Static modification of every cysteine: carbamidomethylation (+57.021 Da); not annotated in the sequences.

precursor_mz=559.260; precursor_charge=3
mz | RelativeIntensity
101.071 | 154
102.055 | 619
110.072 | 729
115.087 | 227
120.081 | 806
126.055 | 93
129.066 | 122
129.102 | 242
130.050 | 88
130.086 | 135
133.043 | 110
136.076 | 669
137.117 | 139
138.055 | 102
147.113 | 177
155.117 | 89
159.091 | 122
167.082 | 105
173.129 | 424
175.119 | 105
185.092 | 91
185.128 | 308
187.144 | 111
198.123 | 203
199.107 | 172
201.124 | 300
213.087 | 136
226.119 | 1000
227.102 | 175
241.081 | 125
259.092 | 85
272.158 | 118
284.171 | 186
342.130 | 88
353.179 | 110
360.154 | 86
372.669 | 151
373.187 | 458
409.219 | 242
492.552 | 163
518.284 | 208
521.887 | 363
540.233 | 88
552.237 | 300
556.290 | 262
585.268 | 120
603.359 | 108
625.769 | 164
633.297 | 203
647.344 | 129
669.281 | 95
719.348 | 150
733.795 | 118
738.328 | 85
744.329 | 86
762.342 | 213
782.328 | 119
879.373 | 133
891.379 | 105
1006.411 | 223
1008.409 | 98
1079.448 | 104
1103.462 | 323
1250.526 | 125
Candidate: LSPQFPN(+0.98)EEDSFHK (0.99)
Elemental formula: C75H106N18O26 | Calculated monoisotopic mass: 1674.7526 Da | Explained intensity: 49% | Backbone bonds with an ion: 9 of 13 | Source protein: Translation initiation factor eIF2B subunit beta (EIF2B2, P49770) | Location: 274-287 | Taxon: Homo sapiens | Observed mass: 1674.758 Da
Annotated peaks:
* 101.071 = imm. Q
* 102.055 = imm. E
* 110.072 = imm. H
* 120.081 = imm. F
* 129.102 = y1-H2O
* 130.086 = y1-NH3
* 147.113 = y1
* 173.129 = a2
* 201.124 = b2
* 284.171 = y2
* 342.130 = internal PN(+0.98)E
* 360.154 = internal FPN(+0.98)
* 372.669 = y6-H2O(2+)
* 373.187 = internal PQF
* 492.552 = y12(3+)
* 552.237 = y9(2+)
* 585.268 = internal PQFPN(+0.98)
* 625.769 = y10(2+)
* 633.297 = y5
* 738.328 = y12(2+)
* 744.329 = y6-H2O
* 762.342 = y6
* 891.379 = y7
* 1006.411 = y8
* 1103.462 = y9
* 1250.526 = y10

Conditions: organism=Homo sapiens. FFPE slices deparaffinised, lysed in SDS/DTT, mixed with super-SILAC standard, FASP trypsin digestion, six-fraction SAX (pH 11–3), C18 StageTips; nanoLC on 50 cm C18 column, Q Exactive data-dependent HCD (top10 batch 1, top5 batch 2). Recorded for this sample: material: formalin-fixed paraffin-embedded tumor tissue; clinical group: diffuse large B-cell lymphoma; mixed: patient tumor and super-SILAC cell line standard; extract: tryptic peptides, strong anion exchange fractionation. The sample was digested using trypsin. Fragmentation mode: HCD.